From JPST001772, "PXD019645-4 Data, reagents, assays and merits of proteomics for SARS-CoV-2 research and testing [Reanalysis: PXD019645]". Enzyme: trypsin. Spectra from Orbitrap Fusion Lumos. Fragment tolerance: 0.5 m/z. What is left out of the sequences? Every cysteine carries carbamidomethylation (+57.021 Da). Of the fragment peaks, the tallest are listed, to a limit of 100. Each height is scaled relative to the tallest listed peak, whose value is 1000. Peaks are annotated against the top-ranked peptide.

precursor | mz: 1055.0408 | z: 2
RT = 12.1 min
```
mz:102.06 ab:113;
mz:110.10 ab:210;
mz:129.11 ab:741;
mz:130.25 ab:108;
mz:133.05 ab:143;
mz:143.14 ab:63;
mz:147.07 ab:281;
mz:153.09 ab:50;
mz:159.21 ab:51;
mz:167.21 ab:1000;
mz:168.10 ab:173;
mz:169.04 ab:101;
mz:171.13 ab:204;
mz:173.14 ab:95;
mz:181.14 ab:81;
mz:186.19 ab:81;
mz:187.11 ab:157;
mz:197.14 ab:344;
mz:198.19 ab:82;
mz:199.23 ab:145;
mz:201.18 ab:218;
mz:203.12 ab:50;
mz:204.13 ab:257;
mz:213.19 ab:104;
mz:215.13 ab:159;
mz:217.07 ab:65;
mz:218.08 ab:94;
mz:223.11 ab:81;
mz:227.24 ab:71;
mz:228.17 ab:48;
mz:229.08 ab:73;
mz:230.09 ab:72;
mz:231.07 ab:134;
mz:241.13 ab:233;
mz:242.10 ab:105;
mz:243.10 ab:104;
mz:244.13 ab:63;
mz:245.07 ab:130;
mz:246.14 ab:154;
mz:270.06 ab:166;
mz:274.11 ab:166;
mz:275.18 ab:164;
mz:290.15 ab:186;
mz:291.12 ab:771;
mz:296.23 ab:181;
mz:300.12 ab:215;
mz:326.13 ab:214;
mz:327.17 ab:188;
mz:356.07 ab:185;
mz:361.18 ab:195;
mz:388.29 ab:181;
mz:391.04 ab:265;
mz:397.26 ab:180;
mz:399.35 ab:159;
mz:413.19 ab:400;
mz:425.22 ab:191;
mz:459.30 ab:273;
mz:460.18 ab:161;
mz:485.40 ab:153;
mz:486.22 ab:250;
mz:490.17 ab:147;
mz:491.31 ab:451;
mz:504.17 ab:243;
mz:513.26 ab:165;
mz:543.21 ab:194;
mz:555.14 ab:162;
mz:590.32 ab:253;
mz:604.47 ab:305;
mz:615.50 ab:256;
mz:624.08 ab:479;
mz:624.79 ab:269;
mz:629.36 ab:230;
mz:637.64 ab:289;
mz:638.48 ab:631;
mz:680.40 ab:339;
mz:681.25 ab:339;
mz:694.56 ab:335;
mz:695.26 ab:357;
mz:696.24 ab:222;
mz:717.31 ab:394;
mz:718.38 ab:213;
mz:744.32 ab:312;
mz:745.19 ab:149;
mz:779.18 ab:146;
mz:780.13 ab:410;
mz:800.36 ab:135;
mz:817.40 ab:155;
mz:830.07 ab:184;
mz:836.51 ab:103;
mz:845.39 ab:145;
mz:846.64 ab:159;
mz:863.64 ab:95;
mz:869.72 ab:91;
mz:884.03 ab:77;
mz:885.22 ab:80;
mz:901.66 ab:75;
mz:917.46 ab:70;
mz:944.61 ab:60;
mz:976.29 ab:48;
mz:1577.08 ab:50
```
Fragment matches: 147.07 y1, 388.29 y3, 459.30 y4, 590.32 y5, 817.40 y7, 215.13 b2, 504.17 b4, 129.11 y1-H2O, 800.36 y7-NH3, 694.56 y12-H2O++, 197.14 b2-H2O, 326.13 b3-H2O, 486.22 b4-H2O, 187.11 a2
Proposed peptides:
1) ITECLSELCSVQVMALKK (0.99)
Modified residues: only the fixed ones | Chemical formula: C89H157N23O29S3 | Calculated monoisotopic mass: 2108.0680 Da | Cleavages seen: 7 of 17 | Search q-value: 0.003 | Precursor neutral mass: 2108.067 Da | Order taken from the database: I1-T2, E3-C4, L5-V11, Q12-V13, L16-K17